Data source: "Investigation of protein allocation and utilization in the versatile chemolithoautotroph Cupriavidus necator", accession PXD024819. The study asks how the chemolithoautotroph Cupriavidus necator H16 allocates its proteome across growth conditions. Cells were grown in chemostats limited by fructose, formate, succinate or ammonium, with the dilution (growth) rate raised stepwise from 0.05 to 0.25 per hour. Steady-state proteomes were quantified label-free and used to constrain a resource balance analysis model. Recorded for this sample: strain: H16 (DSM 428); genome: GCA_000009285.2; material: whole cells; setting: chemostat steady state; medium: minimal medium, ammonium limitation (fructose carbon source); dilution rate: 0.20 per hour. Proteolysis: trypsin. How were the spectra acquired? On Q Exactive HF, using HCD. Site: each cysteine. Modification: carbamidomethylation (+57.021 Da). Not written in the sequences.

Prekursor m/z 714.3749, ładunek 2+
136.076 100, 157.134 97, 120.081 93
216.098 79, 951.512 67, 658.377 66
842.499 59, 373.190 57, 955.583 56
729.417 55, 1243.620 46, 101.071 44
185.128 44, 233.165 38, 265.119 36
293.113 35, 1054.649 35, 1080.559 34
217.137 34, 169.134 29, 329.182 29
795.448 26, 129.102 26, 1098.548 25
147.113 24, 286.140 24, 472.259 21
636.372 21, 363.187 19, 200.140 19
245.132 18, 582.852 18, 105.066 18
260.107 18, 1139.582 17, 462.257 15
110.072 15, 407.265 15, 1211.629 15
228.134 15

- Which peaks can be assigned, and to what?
  147.11	y1
407.27	y3
636.37	y5
951.51	y8
1080.56	y9
1243.62	y10
185.13	b2
129.10	y1-18
157.13	a2
101.07	imm Q
120.08	imm F
136.08	imm Y

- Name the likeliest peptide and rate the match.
  AIYESDITQFLK - 99%
Likely interfering peptide: LMQVLLAPVVSEK, charge 2, m/z 713.92; its peaks: b2 245.13, y3 363.19, b3 373.19, y4 462.26, b4 472.26, y6 658.38, y7 729.42, y8 842.50, y9 955.58, y10 1054.65